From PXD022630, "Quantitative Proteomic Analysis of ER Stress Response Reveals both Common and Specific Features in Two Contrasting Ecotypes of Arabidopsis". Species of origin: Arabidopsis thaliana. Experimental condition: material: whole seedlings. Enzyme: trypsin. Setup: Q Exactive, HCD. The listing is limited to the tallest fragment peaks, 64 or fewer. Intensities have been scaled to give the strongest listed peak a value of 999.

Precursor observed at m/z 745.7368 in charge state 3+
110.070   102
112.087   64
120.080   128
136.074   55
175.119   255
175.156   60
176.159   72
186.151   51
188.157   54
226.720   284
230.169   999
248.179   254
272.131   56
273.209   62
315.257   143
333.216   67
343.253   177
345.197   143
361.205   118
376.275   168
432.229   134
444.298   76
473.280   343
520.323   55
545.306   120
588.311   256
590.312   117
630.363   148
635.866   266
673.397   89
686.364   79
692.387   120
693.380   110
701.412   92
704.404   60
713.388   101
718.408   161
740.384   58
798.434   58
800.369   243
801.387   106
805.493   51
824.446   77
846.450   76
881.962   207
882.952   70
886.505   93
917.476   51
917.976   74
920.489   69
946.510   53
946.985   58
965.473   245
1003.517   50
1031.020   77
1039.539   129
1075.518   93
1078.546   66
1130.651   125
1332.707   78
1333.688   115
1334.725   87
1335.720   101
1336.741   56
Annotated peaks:
* 112.087 = imm R-NH3
* 120.080 = imm F
* 175.119 = y1
* 230.169 = tag ion
* 272.131 = y2-NH3
* 345.197 = b1
* 432.229 = b2
* 473.280 = y4
* 545.306 = b3
* 588.311 = y5
* 635.866 = y9++
* 692.387 = b4
* 693.380 = y10++
* 718.408 = b9++
* 800.369 = y7
* 824.446 = b11++
* 881.962 = b12++
* 917.476 = b13++
* 917.976 = b13++ M+1
* 965.473 = b7
* 1031.020 = b15++
* 1078.546 = b8
Candidate sequences:
- [TMT6plex]-DSLFGTDLK[TMT6plex]PDDAINR - 0.99
Mods: a TMT 6/10/11-plex tag on the N-terminus and a TMT 6/10/11-plex tag on K9 | Molecular formula: C92[13C]8H161N23[15N]2O32 | Precursor error: -2.8 ppm | Bonds covered: 12 of 15 | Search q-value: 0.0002 | Order not shown by the fragments: G5-T6, P10-D11, I14-N15